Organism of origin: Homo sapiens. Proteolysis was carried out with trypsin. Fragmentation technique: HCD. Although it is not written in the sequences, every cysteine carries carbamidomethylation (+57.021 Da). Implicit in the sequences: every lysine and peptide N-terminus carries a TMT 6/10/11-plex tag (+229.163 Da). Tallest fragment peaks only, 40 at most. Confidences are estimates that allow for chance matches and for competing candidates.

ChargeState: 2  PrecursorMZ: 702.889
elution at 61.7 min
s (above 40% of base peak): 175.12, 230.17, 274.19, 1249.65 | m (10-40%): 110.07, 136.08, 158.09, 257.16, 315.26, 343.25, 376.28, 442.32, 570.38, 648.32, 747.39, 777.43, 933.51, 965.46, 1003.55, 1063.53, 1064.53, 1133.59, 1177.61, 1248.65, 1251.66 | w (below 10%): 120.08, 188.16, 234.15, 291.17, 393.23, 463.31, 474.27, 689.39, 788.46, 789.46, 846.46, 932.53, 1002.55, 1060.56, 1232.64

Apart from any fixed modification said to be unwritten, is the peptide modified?
Nope.

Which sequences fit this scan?
1. IVQMTEAEVR (confident, 99%)

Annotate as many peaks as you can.
  175.12 y1
  274.19 y2
  474.27 y4
  343.25 b1
  442.32 b2
  570.38 b3
  1002.55 b7
  158.09 y1-NH3
  257.16 y2-NH3
  315.26 a1
  230.17 intact tag

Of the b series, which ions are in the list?
b1, b2, b3 and b7.

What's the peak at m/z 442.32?
m/z: 442.32 | Ion: b2 | Description: the first 2 residues (IV), charge 1+

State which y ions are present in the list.
y1, y2 and y4.